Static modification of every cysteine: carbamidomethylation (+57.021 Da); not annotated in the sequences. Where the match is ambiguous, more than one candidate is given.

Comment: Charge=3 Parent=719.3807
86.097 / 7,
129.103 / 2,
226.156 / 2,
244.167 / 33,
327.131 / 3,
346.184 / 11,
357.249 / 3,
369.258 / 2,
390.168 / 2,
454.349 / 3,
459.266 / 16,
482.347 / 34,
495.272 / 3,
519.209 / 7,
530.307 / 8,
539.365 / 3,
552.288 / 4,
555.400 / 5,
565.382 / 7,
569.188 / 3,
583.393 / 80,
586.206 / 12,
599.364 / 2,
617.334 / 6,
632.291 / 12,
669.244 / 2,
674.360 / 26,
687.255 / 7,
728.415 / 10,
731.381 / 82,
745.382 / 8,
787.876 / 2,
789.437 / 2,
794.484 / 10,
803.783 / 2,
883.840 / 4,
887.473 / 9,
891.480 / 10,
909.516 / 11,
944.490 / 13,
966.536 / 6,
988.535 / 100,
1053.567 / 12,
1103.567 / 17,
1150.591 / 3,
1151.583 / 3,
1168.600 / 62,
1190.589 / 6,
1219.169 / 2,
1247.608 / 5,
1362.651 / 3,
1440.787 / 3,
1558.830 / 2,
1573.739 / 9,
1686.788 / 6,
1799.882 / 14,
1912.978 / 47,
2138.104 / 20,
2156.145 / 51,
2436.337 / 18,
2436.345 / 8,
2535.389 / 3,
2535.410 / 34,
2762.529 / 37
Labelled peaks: y2 = 244.167 | y3 = 357.249 | y6 = 728.415 | y7 = 891.480 | y8 = 988.535 | y9 = 1103.567 | y9^2 = 552.288 | y10 = 1190.589 | y11 = 1247.608 | y12 = 1362.651 | y14 = 1573.739 | b3 = 369.258 | b4 = 482.347 | b5 = 583.393 | b7 = 794.484 | b8 = 909.516 | b9 = 966.536 | b10 = 1053.567 | b11 = 1168.600 | b15 = 1686.788 | b16 = 1799.882 | b17 = 1912.978 | y1-H2O = 129.103 | y2-H2O = 226.156 | b5-H2O = 565.382 | b11-H2O = 1150.591 | b11-NH3 = 1151.583 | a4 = 454.349 | a5 = 555.400 | internal PND = 327.131 | internal PYE = 390.168 | internal PYEE = 519.209 | internal PYEEL = 632.291 | internal PYEELI = 745.382 | L/I immonium = 86.097
Assignment: RLVITPNDGSDPYEELIPK (99%)
PTMs: none
Molecular formula: C96H154N24O32
Theoretical neutral mass: 2155.1161 Da
Bond coverage: 13 of 18
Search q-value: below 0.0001
From protein: DNA-directed RNA polymerase subunit beta' (rpoC, Q3K5Y2)
Position in protein: 1174-1192
Likely also present: MGTIESLRPVKIEGTKTPIGGAAGAVIGGVGGSAIGGGR [z=5] - y4 = 346.184 | y5 = 459.266 | y6 = 530.307 | y7 = 617.334 | y8 = 674.360 | y9 = 731.381 | y11 = 887.473 | y12 = 944.490 | b25 = 2436.337 | b26 = 2535.389 | b29 = 2762.529

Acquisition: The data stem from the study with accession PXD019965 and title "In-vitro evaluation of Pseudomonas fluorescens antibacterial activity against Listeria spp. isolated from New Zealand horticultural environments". The sample was sourced from Pseudomonas fluorescens. Sample conditions: material: cells; medium: BHI broth; time: 24 h growth; extract: whole-cell lysate, tryptic digest. Enzyme used for proteolysis: trypsin. Data were collected on TripleTOF 6600.